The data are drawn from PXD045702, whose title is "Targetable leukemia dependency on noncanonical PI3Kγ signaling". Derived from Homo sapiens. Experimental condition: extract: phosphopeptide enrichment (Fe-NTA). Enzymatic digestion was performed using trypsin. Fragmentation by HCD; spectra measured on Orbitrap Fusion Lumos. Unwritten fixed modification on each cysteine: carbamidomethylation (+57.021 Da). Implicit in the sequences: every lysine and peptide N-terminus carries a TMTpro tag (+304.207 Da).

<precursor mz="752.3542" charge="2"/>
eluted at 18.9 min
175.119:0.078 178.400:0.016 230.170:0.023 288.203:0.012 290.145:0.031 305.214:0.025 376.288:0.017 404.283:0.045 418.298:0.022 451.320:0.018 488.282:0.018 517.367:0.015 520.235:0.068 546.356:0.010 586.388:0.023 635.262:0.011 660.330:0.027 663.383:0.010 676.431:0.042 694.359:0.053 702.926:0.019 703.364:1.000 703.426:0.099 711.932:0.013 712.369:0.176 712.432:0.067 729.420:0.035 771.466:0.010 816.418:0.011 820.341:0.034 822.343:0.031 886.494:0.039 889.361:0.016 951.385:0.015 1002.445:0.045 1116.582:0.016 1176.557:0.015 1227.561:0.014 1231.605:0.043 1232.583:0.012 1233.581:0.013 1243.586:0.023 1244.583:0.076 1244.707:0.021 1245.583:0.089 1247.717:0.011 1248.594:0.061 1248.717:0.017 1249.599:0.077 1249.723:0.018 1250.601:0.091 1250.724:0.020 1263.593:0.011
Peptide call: VLS[Phospho]GQDTEDR [0.99]
Modified residues: phosphorylation on S3; Calculated monoisotopic mass: 1502.6939 Da; Error: -0.0 ppm; Backbone bonds with an ion: 7 of 9; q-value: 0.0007; Protein: Vesicle transport protein SFT2B (SFT2D2, O95562); Position in protein: 7-16; Organism: Homo sapiens; Neutral mass: 1502.694 Da; Residues whose order the peaks leave open: G4-Q5, T7-E8
Peak annotations:
ion	m/z
p-H3PO4²⁺	703.36
y1	175.12
y4	520.24
y9-H3PO4	1002.45
b1	404.28
b9-H3PO4	1231.61
b6-H3PO4	886.49
y7	820.34
y2	290.15
tag ion	305.21
b3-H3PO4	586.39
a1	376.29
b8-H3PO4	1116.58
y8-H3PO4	889.36
b2	517.37
y5	635.26
b5-H3PO4	771.47